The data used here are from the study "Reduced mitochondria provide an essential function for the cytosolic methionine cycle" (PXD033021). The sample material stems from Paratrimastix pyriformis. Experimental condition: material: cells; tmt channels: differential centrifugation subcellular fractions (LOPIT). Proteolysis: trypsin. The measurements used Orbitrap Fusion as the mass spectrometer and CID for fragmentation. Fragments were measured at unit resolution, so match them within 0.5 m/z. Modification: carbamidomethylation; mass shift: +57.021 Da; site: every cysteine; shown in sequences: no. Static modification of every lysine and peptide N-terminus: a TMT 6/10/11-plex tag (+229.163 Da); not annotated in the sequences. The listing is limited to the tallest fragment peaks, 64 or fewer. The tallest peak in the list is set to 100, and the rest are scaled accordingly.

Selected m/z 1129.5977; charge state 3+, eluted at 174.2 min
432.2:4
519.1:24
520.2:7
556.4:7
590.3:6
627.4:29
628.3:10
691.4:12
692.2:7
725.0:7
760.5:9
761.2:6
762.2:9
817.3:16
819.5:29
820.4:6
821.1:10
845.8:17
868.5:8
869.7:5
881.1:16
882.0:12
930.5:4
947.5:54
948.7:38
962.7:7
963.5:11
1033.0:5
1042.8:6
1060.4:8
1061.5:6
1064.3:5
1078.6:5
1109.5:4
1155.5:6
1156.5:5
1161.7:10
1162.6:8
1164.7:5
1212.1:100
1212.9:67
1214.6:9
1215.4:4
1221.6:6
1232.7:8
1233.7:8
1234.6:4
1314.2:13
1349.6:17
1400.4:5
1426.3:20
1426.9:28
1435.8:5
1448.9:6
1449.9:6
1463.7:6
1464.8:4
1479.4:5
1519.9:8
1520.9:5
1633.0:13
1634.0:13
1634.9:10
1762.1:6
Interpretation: ALAAAPGSPALDLAALGAYCAATIQGATASWAR
Confidence in the match: high, 99%
Molecular formula: C147[13C]4H241N40[15N]O45S | Monoisotopic mass: 3385.7656 Da | Mass error: +1.7 ppm | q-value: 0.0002 | Organism: Paratrimastix pyriformis | Precursor neutral mass: 3385.771 Da | Stretches of unproven order: A1-A4, P6-S8, P9-A14, C20-A21, G26-A27, A29-S30, W31-R33
Peak identities: 432.2 = y3 | 519.1 = y4 or b10²⁺ | 556.4 = b4 | 590.3 = y5 | 627.4 = b5 | 628.3 = b5 M+1 | 691.4 = y6 | 692.2 = y6 M+1 | 760.5 = b15²⁺ | 817.3 = b16²⁺ | 819.5 = y8 | 820.4 = y8 M+1 | 845.8 = b17²⁺ | 868.5 = b8 | 881.1 = b18²⁺ | 930.5 = y9-NH3 | 947.5 = y9 | 962.7 = b19²⁺ | 1060.4 = y10 | 1061.5 = y10 M+1 | 1161.7 = y11 | 1162.6 = y11 M+1 | 1214.6 = y12-H2O | 1215.4 = y12-H2O M+1 | 1232.7 = y12 | 1233.7 = y12 M+1 | 1448.9 = b14 | 1449.9 = b14 M+1 | 1463.7 = y14 | 1464.8 = y14 M+1 | 1519.9 = b15 | 1520.9 = b15 M+1 | 1633.0 = b16 | 1634.0 = b16 M+1